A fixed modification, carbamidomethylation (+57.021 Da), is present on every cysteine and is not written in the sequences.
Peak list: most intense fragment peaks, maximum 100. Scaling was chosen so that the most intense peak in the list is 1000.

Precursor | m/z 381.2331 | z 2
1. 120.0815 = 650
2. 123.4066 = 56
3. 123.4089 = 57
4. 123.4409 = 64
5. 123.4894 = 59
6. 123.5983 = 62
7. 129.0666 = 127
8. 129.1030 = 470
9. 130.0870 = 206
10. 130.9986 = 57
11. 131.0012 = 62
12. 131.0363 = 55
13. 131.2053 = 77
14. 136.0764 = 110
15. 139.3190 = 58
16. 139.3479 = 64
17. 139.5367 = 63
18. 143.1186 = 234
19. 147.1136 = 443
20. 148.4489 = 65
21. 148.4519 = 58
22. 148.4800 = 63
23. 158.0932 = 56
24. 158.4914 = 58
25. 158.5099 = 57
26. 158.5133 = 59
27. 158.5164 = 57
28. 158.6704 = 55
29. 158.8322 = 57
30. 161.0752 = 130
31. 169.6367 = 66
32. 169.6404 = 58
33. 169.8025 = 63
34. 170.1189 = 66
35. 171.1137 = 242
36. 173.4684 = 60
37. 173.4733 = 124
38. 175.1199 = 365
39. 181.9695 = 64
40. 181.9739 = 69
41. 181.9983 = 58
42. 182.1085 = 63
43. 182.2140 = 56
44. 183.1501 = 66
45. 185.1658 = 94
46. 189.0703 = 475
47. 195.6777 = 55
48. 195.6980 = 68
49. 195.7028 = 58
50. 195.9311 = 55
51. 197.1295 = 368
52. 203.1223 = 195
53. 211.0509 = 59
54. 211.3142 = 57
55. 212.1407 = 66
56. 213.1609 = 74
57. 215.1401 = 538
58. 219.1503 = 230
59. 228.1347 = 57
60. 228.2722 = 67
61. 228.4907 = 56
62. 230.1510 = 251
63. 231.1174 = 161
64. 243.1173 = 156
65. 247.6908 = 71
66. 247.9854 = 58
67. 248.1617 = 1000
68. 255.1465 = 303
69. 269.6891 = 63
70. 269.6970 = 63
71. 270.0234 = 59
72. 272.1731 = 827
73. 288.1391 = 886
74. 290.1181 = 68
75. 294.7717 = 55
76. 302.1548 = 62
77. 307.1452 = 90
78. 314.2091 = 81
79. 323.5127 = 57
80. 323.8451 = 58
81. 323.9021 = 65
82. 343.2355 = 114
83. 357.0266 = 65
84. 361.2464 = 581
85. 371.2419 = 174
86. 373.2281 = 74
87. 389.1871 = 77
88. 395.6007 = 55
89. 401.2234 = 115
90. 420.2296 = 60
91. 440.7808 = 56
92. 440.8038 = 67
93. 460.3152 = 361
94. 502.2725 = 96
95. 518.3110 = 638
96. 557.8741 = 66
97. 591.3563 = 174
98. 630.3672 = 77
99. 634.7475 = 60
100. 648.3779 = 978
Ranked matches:
1. LGMVLTK: very strong
Modifications: none
Monoisotopic mass: 760.4517 Da
Error: -0.1 ppm
Explained intensity: 40%
Bond coverage: 6 of 6
From protein: Elongation factor G (fusA, Q1Q141)
Taxon: Kuenenia stuttgartiensis
Residues whose order the peaks leave open: none
Labelled peaks: 147.1136: y1; 248.1617: y2; 361.2464: y3; 460.3152: y4; 591.3563: y5; 648.3779: y6; 171.1137: b2; 302.1548: b3; 401.2234: b4; 129.1030: y1-H2O; 130.0870: y1-NH3; 230.1510: y2-H2O; 343.2355: y3-H2O; 630.3672: y6-H2O; 143.1186: a2; 373.2281: a4; 288.1391: int. GMV; 314.2091: int. VLT

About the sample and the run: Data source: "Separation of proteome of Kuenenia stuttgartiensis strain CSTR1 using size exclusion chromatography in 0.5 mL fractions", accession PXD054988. The biological source of the sample is Candidatus Kuenenia stuttgartensis. Sample details: run type: fraction series; strain: CSTR1; material: cell extract; extract: size exclusion fraction F18 (0.5 mL); fraction: F18. Proteins were digested with trypsin. Fragmentation was carried out by HCD, with Orbitrap Fusion as the instrument.